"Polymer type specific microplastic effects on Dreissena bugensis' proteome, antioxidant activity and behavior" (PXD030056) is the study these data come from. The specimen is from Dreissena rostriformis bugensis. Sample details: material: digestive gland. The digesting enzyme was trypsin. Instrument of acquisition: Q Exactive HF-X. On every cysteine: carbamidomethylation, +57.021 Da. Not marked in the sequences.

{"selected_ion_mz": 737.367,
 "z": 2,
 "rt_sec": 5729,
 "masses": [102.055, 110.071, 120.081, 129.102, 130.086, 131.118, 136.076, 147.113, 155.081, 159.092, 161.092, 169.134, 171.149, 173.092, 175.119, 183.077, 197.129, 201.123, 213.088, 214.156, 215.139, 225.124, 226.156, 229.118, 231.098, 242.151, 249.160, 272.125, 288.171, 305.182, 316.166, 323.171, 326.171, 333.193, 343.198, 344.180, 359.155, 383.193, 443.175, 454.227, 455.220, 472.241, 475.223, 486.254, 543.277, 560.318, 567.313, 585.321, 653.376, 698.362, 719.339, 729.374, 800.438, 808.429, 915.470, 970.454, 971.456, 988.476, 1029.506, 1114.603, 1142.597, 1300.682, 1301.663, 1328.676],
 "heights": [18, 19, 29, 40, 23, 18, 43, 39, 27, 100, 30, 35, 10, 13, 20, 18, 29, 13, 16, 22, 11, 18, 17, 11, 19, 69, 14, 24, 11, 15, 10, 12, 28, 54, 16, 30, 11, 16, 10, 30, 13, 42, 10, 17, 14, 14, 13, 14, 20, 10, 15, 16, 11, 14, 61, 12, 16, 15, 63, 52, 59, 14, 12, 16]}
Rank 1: IQTEIMTNGPVEAA
How sure: near certain
Modified residues: none
Elemental formula: C62H104N16O23S
Explained intensity: 32%
Protein match: Cathepsin B-like cysteine proteinase (DPMN_021154, A0A9D4SAV5)
Cleavage: one end was not made by the enzyme
Marked peaks: 102.055: imm. E | 161.092: y_2 | 214.156: a_2 | 225.124: b_2-NH3 | 242.151: b_2 | 272.125: y_3-H2O | 326.171: b_3-NH3 | 343.198: b_3 | 344.180: internal TEI | 359.155: internal QTE | 383.193: internal GPVE | 454.227: b_4-H2O | 455.220: b_4-NH3 | 472.241: b_4 | 475.223: internal TEIM | 486.254: y_5 | 543.277: y_6 | 567.313: b_5-H2O | 585.321: b_5 | 698.362: b_6-H2O | 970.454: b_9-H2O | 971.456: b_9-NH3 | 988.476: b_9